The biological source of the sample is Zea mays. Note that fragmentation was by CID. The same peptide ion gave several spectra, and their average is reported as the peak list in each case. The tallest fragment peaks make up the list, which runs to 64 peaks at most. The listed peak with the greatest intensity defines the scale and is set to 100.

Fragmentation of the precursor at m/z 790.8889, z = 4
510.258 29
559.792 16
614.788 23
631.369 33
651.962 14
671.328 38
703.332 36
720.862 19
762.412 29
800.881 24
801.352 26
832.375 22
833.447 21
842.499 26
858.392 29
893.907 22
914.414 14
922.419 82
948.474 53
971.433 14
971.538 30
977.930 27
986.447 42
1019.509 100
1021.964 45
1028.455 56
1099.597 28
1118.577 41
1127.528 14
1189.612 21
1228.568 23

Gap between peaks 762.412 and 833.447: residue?
For a gap of 71.035, the match is alanine (A), with residue mass 71.037.

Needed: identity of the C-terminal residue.
R, that is, arginine.

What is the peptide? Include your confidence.
KLEFLMADAVAQGADC[Carbamidomethyl]VITVGGIQSNHC[Carbamidomethyl]R
ID confidence: 99%
Alternatives: none in contention

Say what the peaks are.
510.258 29 b9²⁺
559.792 16 b10²⁺
614.788 23 y11²⁺
631.369 33 b5
651.962 14 ?
671.328 38 y12²⁺
703.332 36 ?
720.862 19 y13²⁺
762.412 29 b6
800.881 24 y14²⁺
801.352 26 ?
832.375 22 ?
833.447 21 b7
842.499 26 ?
858.392 29 y15²⁺
893.907 22 y16²⁺
914.414 14 y7
922.419 82 y17²⁺
948.474 53 b8
971.433 14 y8
971.538 30 ?
977.930 27 y18-NH3²⁺
986.447 42 y18²⁺
1019.509 100 b9
1021.964 45 y19²⁺
1028.455 56 y9
1099.597 28 ?
1118.577 41 b10
1127.528 14 y10
1189.612 21 b11
1228.568 23 y11

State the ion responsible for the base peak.
The ion observed at m/z 1019.509 is b9. It represents the first 9 residues (KLEFLMADA), charge 1+.

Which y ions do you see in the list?
y7, y8, y9, y10, y11, y12, y13, y14, y15, y16, y17, y18 and y19.

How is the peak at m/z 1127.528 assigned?
m/z 1127.528 is y10: the last 10 residues (VGGIQSNHCR), charge 1+.

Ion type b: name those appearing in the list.
b5, b6, b7, b8, b9, b10 and b11.